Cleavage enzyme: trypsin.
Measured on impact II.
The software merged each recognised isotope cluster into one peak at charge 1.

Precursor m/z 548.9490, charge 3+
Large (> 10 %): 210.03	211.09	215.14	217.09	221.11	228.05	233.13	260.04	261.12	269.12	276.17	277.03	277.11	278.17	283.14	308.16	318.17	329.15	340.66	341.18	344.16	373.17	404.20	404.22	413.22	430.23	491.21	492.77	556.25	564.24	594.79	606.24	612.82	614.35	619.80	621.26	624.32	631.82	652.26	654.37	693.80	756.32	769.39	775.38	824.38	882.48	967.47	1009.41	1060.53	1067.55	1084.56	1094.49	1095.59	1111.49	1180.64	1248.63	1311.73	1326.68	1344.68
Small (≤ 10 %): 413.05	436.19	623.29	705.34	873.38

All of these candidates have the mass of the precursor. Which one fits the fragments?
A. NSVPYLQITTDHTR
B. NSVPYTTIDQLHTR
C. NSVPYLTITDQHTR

Select B (NSVPYTTIDQLHTR).

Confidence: 0.99
Explained peaks:
y2 276.17
b3-H2O 283.14
y3 413.22
y10 2+ 624.32
y5 654.37
y6 769.39
y7 882.48
y9-NH3 1067.55
y9 1084.56
y11-H2O 1326.68
y11 1344.68